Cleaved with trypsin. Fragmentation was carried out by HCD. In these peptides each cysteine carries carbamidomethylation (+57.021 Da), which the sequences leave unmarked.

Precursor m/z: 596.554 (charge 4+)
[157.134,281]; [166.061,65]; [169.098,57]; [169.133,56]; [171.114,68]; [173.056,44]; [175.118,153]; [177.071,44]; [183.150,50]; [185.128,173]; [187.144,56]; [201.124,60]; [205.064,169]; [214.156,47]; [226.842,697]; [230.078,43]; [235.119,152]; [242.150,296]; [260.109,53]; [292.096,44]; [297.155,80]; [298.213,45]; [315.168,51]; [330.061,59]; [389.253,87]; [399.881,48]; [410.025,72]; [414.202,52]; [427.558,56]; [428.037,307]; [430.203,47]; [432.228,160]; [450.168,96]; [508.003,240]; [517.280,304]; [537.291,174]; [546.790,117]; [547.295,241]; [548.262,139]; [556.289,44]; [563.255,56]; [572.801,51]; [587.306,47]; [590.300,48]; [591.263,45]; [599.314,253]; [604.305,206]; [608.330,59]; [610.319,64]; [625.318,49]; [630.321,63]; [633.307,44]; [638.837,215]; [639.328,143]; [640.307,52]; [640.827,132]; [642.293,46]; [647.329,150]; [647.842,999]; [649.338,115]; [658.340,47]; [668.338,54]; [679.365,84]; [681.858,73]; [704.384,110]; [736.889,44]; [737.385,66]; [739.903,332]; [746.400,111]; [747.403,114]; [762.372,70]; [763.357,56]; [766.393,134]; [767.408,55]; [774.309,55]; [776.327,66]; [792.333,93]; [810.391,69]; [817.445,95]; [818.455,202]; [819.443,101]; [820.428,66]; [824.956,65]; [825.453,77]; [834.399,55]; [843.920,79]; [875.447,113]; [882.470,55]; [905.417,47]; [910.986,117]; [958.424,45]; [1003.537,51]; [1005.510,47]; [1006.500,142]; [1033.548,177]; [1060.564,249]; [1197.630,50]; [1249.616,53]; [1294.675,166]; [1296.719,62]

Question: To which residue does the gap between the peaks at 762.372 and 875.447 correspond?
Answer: The gap comes to 113.075. The residue that fits is leucine or isoleucine (L/I), residue mass 113.084.

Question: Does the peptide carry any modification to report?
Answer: Yes. Present: oxidation on M1 and deamidation on N8.

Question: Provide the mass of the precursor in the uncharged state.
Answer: Computed: 2382.187 Da. Method: (m/z − 1.00728) × 4.

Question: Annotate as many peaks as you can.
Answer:
| m/z | ion |
|---|---|
| 175.118 | y1 |
| 389.253 | y3 |
| 762.372 | y6 |
| 875.447 | y7 |
| 1003.537 | y8 |
| 1060.564 | y9 |
| 1197.630 | y10 |
| 599.314 | y10++ |
| 399.881 | y10+++ |
| 1294.675 | y11 |
| 647.842 | y11++ |
| 432.228 | y11+++ |
| 704.384 | y12++ |
| 739.903 | y13++ |
| 824.956 | y15++ |
| 882.470 | y16++ |
| 910.986 | y17++ |
| 205.064 | b2 |
| 292.096 | b3 |
| 450.168 | b5 |
| 563.255 | b6 |
| 792.333 | b9 |
| 905.417 | b10 |
| 590.300 | y10-H2O++ |
| 638.837 | y11-H2O++ |
| 639.328 | y11-NH3++ |
| 774.309 | b9-H2O |
| 958.424 | b11-H2O |
| 177.071 | a2 |
| 230.078 | internal GN[Deamidated]G |
| 242.150 | internal GIA |
| 298.213 | internal IAI |
| 825.453 | y15++ 13C |

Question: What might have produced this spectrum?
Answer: M[Oxidation]GSTGIGN[Deamidated]GIAIPHGKLEEDTLR
Estimated confidence: high

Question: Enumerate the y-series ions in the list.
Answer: y1, y3, y6, y7, y8, y9, y10, y11, y12, y13, y15, y16 and y17.

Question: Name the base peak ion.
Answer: m/z 647.842 is y11++: the last 11 residues (PHGKLEEDTLR), charge 2+.